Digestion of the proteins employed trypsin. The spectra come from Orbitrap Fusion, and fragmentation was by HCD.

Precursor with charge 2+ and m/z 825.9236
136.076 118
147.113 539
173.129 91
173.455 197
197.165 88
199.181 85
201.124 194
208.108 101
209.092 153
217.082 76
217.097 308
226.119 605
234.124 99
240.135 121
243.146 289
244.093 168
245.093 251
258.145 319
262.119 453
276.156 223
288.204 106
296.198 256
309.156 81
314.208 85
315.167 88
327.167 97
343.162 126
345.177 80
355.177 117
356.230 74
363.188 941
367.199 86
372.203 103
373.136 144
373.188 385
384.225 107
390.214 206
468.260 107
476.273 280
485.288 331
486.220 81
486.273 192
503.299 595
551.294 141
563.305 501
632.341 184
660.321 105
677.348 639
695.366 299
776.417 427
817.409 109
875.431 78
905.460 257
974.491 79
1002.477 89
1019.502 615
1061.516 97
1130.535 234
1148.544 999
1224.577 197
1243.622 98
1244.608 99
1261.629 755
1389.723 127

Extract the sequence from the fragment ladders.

Precursor (2+) at m/z 825.9236: neutral mass 1649.833 Da.

With water plus a proton (19.018) as the starting point, the y ladder from the C-terminus reads:
y1 147.113: +128.095 = K
y2 276.156: +129.043 = E
y3 363.188: +87.032 = S
y4 476.273: +113.085 = L/I
y5 563.305: +87.032 = S
y6 677.348: +114.043 = N
y7 776.417: +99.069 = V
y8 905.460: +129.043 = E
y9 1019.502: +114.042 = N
y10 1148.544: +129.042 = E
y11 1261.629: +113.085 = L/I
y12 1389.723: +128.094 = K
Remainder from the last y ion to MH+: 261.12 = possibly F + N

b series, N-terminal end first, starting from the mass of a proton (1.007):
b2 262.119: +261.112 = possibly F + N
b3 390.214: +128.095 = K
b4 503.299: +113.085 = L/I
b5 632.341: +129.042 = E
b7 875.431: +243.090 = possibly D + Q, or E + N, or G + W
b8 974.491: +99.060 = V

These singly charged ions give only part of the sequence: [gap 261.112]KLENEVNSLSEK. Mass does not tell L from I, so L stands for either.

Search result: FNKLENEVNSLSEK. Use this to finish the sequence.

Gap 261.112 -> FN (261.111)
The peptide's calculated mass is 1649.826 Da.

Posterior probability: 0.99
Peaks accounted for: 147.113 y1, 173.129 int(SL-CO), 201.124 int(SL), 217.082 int(SE), 234.124 a2, 243.146 int(NK), 244.093 int(EN), 245.093 b2-NH3, 258.145 y2-H2O, 262.119 b2, 276.156 y2, 315.167 int(NSL), 343.162 int(NEV), 345.177 y3-H2O, 356.230 int(NKL), 363.188 y3, 372.203 b3-H2O, 373.136 int(ENE), 373.188 b3-NH3, 390.214 b3, 476.273 y4, 485.288 b4-H2O, 486.220 int(LENE), 486.273 b4-NH3, 503.299 b4, 563.305 y5, 632.341 b5, 660.321 y6-NH3, 677.348 y6, 695.366 y12^2+, 776.417 y7, 817.409 precursor-NH3^2+, 875.431 b7, 905.460 y8, 974.491 b8, 1002.477 y9-NH3, 1019.502 y9, 1130.535 y10-H2O, 1148.544 y10, 1243.622 y11-H2O, 1244.608 y11-NH3, 1261.629 y11, 1389.723 y12